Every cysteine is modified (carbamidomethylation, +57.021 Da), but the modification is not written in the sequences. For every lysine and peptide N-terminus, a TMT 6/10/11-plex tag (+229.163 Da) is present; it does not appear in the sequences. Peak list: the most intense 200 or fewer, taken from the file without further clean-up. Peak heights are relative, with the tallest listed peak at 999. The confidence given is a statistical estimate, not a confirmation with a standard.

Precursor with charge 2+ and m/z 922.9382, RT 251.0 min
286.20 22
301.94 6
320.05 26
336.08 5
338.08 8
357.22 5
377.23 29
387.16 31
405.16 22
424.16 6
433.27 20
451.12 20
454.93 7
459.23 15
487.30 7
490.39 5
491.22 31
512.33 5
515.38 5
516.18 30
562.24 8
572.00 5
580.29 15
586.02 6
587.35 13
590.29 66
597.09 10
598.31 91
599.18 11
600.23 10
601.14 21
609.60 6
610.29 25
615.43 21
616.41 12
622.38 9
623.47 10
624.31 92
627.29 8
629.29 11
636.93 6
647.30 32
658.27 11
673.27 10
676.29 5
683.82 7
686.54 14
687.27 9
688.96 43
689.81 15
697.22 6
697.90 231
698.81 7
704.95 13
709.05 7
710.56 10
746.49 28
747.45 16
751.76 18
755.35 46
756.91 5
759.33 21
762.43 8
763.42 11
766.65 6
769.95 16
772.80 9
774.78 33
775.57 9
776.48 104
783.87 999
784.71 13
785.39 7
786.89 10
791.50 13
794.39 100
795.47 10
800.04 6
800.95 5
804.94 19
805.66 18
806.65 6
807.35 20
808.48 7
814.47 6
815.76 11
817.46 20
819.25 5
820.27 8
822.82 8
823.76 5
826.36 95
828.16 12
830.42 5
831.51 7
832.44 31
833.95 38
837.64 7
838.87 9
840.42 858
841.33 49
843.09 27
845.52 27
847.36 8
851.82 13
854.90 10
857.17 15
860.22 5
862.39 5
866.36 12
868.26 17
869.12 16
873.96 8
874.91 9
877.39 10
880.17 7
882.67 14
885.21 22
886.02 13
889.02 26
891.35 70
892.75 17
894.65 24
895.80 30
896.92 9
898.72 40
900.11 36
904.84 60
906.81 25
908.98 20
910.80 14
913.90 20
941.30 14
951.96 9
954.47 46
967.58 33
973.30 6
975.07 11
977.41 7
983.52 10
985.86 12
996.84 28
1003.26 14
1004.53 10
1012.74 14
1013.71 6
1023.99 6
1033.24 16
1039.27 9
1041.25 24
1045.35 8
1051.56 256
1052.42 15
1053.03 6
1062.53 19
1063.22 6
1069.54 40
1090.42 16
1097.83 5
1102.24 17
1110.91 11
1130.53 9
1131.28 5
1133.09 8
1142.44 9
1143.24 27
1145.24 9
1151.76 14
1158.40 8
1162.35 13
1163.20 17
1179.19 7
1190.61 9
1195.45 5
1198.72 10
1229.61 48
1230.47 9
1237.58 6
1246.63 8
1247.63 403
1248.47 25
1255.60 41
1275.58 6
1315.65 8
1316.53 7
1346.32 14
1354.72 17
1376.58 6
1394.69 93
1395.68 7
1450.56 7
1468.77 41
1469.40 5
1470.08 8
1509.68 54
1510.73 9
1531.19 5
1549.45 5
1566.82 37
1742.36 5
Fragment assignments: 377.23 (b1) | 433.27 (y4-H2O) | 491.22 (b2) | 590.29 (b3) | 598.31 (y5) | 599.18 (y5 13C) | 647.30 (b4) | 759.33 (b5-NH3) | 776.48 (b5) | 794.39 (y7) | 795.47 (y7 13C) | 891.35 (b6) | 954.47 (y8) | 1051.56 (b7) | 1052.42 (b7 13C) | 1069.54 (y9) | 1229.61 (b9-H2O) | 1230.47 (b9-H2O 13C) | 1247.63 (b9) | 1248.47 (b9 13C) | 1255.60 (y11) | 1394.69 (b10) | 1395.68 (b10 13C) | 1468.77 (y13) | 1509.68 (b11) | 1510.73 (b11 13C) | 1566.82 (b12)
Assignment: FNVGEDCPVFDGLF (99%)
Chemical formula: C82[13C]4H122N17[15N]O25S | Calculated monoisotopic mass: 1843.8654 Da | Cleavages seen: 11 of 13 | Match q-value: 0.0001 | Peptide ends: one end was not made by the enzyme | Order not fixed by the main ion series: P8-V9, L13-F14

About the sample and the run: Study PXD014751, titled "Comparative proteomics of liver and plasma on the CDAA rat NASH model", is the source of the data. Taxon: Rattus norvegicus. The enzyme used for digestion was trypsin. MS2 spectra: CID, acquired on Orbitrap Fusion Lumos. Fragment tolerance: 0.5 m/z.